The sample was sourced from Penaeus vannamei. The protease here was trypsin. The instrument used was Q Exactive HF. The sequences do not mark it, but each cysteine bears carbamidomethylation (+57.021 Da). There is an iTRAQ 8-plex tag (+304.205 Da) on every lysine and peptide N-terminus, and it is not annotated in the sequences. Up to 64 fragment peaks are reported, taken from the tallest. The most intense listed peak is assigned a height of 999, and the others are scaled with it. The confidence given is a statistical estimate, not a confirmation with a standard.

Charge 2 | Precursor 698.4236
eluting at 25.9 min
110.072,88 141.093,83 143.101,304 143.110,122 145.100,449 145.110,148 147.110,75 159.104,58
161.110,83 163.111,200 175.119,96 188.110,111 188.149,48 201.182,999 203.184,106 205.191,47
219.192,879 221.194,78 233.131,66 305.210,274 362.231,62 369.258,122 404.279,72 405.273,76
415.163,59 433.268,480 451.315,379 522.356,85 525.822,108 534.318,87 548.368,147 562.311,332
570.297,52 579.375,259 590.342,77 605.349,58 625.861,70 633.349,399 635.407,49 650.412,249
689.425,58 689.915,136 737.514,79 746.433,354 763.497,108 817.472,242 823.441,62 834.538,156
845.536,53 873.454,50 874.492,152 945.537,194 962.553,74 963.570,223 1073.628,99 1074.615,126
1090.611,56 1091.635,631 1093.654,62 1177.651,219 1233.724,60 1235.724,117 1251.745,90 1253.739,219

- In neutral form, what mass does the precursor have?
  M = (m/z − 1.00728) × 2 = 1394.833 Da.

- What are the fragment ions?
  433.268 -> b1+, 633.349 -> b3+, 451.315 -> y1+, 746.433 -> b4+, 562.311 -> b2+, 305.210 -> tag ion, 579.375 -> y3+, 650.412 -> y4+, 817.472 -> b5+, 963.570 -> y7+, 945.537 -> b7+, 834.538 -> y6+, 874.492 -> b6+, 689.915 -> p-NH3++, 763.497 -> y5+, 534.318 -> a2+, 522.356 -> y2+, 405.273 -> a1+, 689.425 -> p-H2O++, 605.349 -> a3+

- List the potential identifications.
  QEALAGAK - almost certain, 99%

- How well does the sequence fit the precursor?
  Calc. m/z 698.4244, error -1.2 ppm.

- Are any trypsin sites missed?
  It has none.

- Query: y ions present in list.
  y1, y2, y3, y4, y5, y6 and y7.

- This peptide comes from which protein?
  Putative spectrin beta chain, non-erythrocytic 2 isoform X1 (C7M84_022168, A0A423U7J3), residues 3149 to 3156 (not unique: other genes encoding it, 1).